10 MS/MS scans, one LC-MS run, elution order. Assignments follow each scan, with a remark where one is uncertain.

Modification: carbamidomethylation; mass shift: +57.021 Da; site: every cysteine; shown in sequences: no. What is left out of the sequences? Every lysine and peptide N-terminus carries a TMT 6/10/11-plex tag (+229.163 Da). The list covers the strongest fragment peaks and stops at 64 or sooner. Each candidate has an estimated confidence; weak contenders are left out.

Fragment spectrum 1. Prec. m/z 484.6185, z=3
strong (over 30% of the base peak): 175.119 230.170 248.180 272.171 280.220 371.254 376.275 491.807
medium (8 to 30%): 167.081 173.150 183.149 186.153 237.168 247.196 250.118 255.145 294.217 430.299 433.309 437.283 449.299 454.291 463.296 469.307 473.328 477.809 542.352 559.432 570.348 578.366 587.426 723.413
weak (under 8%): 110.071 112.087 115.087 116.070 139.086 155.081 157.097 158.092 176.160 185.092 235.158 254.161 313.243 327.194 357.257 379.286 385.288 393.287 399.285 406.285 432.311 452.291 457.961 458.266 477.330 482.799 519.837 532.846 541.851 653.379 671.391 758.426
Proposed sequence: KPLTTT(+79.97)PR
Certainty: fair
Other contenders: KPLTT(+79.97)TPR (speculative); KPLT(+79.97)TTPR (speculative)
Same sequence; the site is what is uncertain.
Measured neutral mass: 1450.834 Da
Ions assigned, taking the likeliest candidate: 112.09 = imm R-NH3; 158.09 = y1-NH3; 175.12 = y1; 230.17 = intact tag; 254.16 = y2-H2O; 255.15 = y2-NH3; 272.17 = y2; 294.22 = b1 2+; 399.29 = b3 2+; 541.85 = b6-H3PO4 2+; 559.43 = a1; 587.43 = b1

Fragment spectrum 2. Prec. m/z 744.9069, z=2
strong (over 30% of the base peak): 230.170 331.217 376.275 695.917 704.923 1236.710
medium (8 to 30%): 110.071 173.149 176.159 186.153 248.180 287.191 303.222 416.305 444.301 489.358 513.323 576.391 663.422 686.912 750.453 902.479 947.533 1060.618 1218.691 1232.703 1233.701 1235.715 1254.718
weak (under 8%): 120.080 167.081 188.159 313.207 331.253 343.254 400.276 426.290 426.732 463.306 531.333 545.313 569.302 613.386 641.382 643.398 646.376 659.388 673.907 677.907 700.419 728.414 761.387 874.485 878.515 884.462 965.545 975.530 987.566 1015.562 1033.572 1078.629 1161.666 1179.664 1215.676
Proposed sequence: TIS(+79.97)QSSSLK
Certainty: good
Modifications: phosphorylation on S3; Calculated monoisotopic mass: 1487.8002 Da; Precursor mass error: -0.7 ppm; Measured neutral mass: 1487.799 Da
Ions assigned: 230.17 = intact tag; 303.22 = a1; 331.22 = b1; 376.28 = y1; 416.31 = a2; 426.29 = b2-H2O; 444.30 = b2; 489.36 = y2; 513.32 = b3-H3PO4; 576.39 = y3; 641.38 = b4-H3PO4; 663.42 = y4; 695.92 = parent-H3PO4 2+; 728.41 = b5-H3PO4; 750.45 = y5; 878.52 = y6; 902.48 = b7-H3PO4; 947.53 = y7-H3PO4; 1015.56 = b8-H3PO4; 1060.62 = y8-H3PO4

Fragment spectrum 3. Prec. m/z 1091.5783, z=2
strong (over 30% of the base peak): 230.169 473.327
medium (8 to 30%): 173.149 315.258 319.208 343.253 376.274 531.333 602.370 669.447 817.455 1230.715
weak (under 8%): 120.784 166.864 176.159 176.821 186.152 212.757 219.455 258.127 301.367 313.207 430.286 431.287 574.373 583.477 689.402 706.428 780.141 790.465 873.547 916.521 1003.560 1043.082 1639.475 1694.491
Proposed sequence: ISTASQVSQGTGS(+79.97)PVPK
Certainty: fair
Other contenders: ISTASQVSQGT(+79.97)GSPVPK (speculative)
Same sequence; the site is what is uncertain.
Measured neutral mass: 2181.142 Da
Ions assigned, taking the likeliest candidate: 230.17 = intact tag; 315.26 = a1; 343.25 = b1; 376.27 = y1; 430.29 = b2; 473.33 = y2; 531.33 = b3; 574.37 = a4; 602.37 = b4; 669.45 = y4; 689.40 = b5; 817.46 = b6; 916.52 = b7; 1003.56 = b8

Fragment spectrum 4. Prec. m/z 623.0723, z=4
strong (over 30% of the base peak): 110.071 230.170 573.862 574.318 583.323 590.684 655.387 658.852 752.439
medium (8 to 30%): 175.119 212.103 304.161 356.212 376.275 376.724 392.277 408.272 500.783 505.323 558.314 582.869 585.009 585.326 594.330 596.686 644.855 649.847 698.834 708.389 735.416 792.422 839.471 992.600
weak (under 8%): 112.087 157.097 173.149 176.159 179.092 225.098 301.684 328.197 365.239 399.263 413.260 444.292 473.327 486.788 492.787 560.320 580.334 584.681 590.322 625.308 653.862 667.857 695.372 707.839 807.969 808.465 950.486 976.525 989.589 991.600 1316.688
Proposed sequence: LS(+79.97)RGSISSTSEVHSPPNVGLR
Certainty: tentative
Other contenders: LSRGS(+79.97)ISSTSEVHSPPNVGLR (speculative)
Same sequence; the site is what is uncertain.
Measured neutral mass: 2488.260 Da
Ions assigned, taking the likeliest candidate: 110.07 = imm H; 112.09 = imm R-NH3; 175.12 = y1; 230.17 = intact tag; 328.20 = y6 2+; 376.72 = y7 2+; 413.26 = b6-H3PO4 2+; 444.29 = y4; 594.33 = b10-H3PO4 2+; 655.39 = y6; 658.85 = b11-H3PO4 2+; 698.83 = b11-H2O 2+; 707.84 = b11 2+; 708.39 = b12-H3PO4 2+; 735.42 = y7-NH3; 752.44 = y7; 839.47 = y8; 976.53 = y9; 1316.69 = b11-H3PO4

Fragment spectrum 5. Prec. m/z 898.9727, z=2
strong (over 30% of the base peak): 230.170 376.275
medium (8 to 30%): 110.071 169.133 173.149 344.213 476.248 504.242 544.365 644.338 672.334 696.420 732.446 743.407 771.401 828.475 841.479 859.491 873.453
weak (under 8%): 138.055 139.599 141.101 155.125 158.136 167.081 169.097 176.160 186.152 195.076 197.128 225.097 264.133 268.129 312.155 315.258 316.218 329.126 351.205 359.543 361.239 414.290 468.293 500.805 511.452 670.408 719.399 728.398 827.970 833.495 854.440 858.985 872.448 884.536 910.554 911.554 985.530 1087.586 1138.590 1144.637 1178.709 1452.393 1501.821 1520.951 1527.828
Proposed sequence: NCPAVTLTS(+79.97)PAK
Certainty: fair
Other contenders: NCPAVTLT(+79.97)SPAK (speculative)
Same sequence; the site is what is uncertain.
Measured neutral mass: 1795.931 Da
Ions assigned, taking the likeliest candidate: 230.17 = intact tag; 316.22 = a1; 329.13 = int CPA; 344.21 = b1; 376.28 = y1; 476.25 = a2; 504.24 = b2; 544.37 = y3; 644.34 = a4; 672.33 = b4; 743.41 = a5; 771.40 = b5; 854.44 = b6-H2O; 872.45 = b6; 985.53 = b7

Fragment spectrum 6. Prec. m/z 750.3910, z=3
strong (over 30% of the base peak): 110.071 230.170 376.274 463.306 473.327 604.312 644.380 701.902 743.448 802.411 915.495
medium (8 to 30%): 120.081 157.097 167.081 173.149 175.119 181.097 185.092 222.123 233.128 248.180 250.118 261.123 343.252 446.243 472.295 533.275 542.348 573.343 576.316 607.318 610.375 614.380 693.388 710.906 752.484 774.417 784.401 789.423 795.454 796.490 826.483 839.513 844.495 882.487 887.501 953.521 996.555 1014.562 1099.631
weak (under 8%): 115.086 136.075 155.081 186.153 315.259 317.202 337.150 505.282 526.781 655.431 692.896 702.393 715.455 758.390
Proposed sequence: SESAPTLHPYSPLS(+79.97)PK
Certainty: good
Modifications: phosphorylation on S14; Calculated monoisotopic mass: 2248.1546 Da; Precursor mass error: -1.5 ppm; Measured neutral mass: 2248.151 Da
Ions assigned: 110.07 = imm H; 136.08 = imm Y; 230.17 = intact tag; 317.20 = b1; 376.27 = y1; 446.24 = b2; 473.33 = y2; 505.28 = a3; 526.78 = b8 2+; 533.28 = b3; 542.35 = y3-H3PO4; 576.32 = a4; 604.31 = b4; 655.43 = y4-H3PO4; 752.48 = y5-H3PO4; 774.42 = a6; 784.40 = b6-H2O; 802.41 = b6; 839.51 = y6-H3PO4; 887.50 = a7; 915.50 = b7; 1099.63 = y8-H3PO4

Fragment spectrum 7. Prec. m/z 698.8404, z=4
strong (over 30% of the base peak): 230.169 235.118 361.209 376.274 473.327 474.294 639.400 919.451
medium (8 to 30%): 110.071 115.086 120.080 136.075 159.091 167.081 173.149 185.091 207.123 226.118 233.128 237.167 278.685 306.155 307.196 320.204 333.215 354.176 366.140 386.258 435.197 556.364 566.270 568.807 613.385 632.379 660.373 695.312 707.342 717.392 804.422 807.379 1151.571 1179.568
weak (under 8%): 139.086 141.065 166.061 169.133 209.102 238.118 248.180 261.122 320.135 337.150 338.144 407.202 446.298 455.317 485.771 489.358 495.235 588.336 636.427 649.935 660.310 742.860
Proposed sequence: MLWGSDPYPHAEPQQATT(+79.97)PK
Certainty: firm
Modifications: phosphorylation on T18; Calculated monoisotopic mass: 2791.3446 Da; Precursor mass error: -4.3 ppm; Measured neutral mass: 2791.332 Da
Ions assigned: 110.07 = imm H; 136.08 = imm Y; 159.09 = imm W; 207.12 = int PH-CO; 209.10 = int HA; 226.12 = int PQ; 230.17 = intact tag; 233.13 = int PY-CO; 235.12 = int PH; 237.17 = y2 2+; 261.12 = int PY; 278.69 = y3-H3PO4 2+; 306.16 = int PHA; 320.14 = int HAE-H2O; 333.22 = a1; 338.14 = int HAE; 354.18 = int PQQ; 361.21 = b1; 376.27 = y1; 435.20 = int PHAE; 446.30 = a2; 455.32 = y2-H2O; 473.33 = y2; 474.29 = b2; 495.24 = int PYPH; 556.36 = y3-H3PO4; 566.27 = int PYPHA; 632.38 = a3; 660.31 = int PHAEPQ; 660.37 = b3; 695.31 = int PYPHAE; 707.34 = b10 2+; 717.39 = b4; 742.86 = b11 2+; 804.42 = b5; 807.38 = b12 2+; 919.45 = b6; 1151.57 = a8; 1179.57 = b8

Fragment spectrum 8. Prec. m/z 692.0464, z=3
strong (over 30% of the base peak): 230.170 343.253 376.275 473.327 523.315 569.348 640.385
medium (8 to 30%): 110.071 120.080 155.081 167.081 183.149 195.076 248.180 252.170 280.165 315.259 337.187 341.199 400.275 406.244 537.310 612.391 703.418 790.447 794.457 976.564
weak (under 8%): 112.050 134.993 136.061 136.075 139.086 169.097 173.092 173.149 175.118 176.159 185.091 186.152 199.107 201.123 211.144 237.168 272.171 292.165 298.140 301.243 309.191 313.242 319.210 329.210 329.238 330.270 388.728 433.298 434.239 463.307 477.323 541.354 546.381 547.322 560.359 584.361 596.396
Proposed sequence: LPEAPGLS(+79.97)PLSTEPK
Certainty: firm
Modifications: phosphorylation on S8; Calculated monoisotopic mass: 2073.1165 Da; Precursor mass error: +0.4 ppm; Measured neutral mass: 2073.117 Da
Ions assigned: 155.08 = int PG; 169.10 = int AP; 183.15 = int PL-CO; 201.12 = int LS; 211.14 = int PL; 230.17 = intact tag; 237.17 = y2 2+; 298.14 = int PEA; 315.26 = a1; 343.25 = b1; 376.28 = y1; 473.33 = y2; 541.35 = a3; 569.35 = b3; 584.36 = y3-H2O; 612.39 = a4; 640.39 = b4; 703.42 = y4; 790.45 = y5; 794.46 = b6; 976.56 = b8-H3PO4

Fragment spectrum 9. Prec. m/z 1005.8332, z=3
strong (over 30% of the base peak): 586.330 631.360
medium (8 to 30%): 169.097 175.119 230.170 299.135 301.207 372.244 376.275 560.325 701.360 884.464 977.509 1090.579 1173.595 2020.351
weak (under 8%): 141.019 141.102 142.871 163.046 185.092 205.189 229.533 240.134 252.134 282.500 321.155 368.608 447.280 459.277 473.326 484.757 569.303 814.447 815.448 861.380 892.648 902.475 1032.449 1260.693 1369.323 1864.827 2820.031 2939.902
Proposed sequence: AASTAPSSTST(+79.97)PAASSAGLIYIDPSNLR
Certainty: tentative
Other contenders: AASTAPSSTS(+79.97)TPAASSAGLIYIDPSNLR (speculative); AASTAPSST(+79.97)STPAASSAGLIYIDPSNLR (speculative); AASTAPSSTSTPAAS(+79.97)SAGLIYIDPSNLR (speculative)
Same sequence; the site is what is uncertain.
Measured neutral mass: 3014.478 Da
Ions assigned, taking the likeliest candidate: 141.10 = int AP-CO; 169.10 = int AP; 175.12 = y1; 185.09 = int PS; 230.17 = intact tag; 240.13 = int PAA; 299.14 = int PSN; 301.21 = b1; 372.24 = b2; 459.28 = b3; 560.33 = b4; 569.30 = y5-NH3; 586.33 = y5; 631.36 = b5; 701.36 = y6; 814.45 = y7; 815.45 = b7; 884.46 = b8-H2O; 902.48 = b8; 977.51 = y8; 1173.60 = b11-H3PO4; 1260.69 = y11

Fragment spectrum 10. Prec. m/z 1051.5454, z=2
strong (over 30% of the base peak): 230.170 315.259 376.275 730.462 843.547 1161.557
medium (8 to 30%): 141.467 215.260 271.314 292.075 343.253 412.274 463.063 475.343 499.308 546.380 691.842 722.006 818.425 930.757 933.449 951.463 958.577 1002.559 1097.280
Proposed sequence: LS(+79.97)SGFDDIDLPSAVK
Certainty: good
Other contenders: LSS(+79.97)GFDDIDLPSAVK (speculative)
Same sequence; the site is what is uncertain.
Modifications: phosphorylation on S2; Calculated monoisotopic mass: 2101.0750 Da; Precursor mass error: +0.6 ppm; Measured neutral mass: 2101.076 Da
Ions assigned, taking the likeliest candidate: 230.17 = intact tag; 315.26 = a1; 343.25 = b1; 376.28 = y1; 412.27 = b2-H3PO4; 475.34 = y2; 499.31 = b3-H3PO4; 546.38 = y3; 730.46 = y5; 818.43 = b6-H3PO4; 843.55 = y6; 933.45 = b7-H3PO4; 958.58 = y7; 1002.56 = parent-H3PO4 2+; 1161.56 = b9-H3PO4

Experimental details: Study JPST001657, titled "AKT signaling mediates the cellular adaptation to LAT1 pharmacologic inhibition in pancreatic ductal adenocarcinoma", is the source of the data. The analysed material came from Homo sapiens. Protein cleavage by trypsin. What were the spectra measured on? Q Exactive.